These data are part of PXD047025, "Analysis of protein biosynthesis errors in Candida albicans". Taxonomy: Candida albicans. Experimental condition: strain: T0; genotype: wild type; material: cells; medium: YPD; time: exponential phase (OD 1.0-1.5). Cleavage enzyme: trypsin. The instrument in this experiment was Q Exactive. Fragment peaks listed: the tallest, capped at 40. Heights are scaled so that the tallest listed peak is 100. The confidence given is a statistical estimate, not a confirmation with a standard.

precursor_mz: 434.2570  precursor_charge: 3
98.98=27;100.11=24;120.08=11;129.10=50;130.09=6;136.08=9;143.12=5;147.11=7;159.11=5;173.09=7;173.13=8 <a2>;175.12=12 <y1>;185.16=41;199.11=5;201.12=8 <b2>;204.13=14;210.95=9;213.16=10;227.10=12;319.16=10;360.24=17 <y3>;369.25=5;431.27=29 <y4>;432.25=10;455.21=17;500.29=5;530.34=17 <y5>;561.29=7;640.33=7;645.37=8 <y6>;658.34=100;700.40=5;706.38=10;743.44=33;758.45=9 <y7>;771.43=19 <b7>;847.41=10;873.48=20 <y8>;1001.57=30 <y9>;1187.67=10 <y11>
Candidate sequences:
  LSVKDLDVAGKR (99%)
Modified residues: none | Molecular formula: C56H101N17O18 | Monoisotopic mass: 1299.7510 Da | Precursor error: -1.4 ppm | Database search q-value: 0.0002 | Source protein: Phosphoglycerate kinase (PGK1, P46273) | Protein positions: 7-18 | Taxon: Candida albicans | Residues whose order the peaks leave open: G10-K11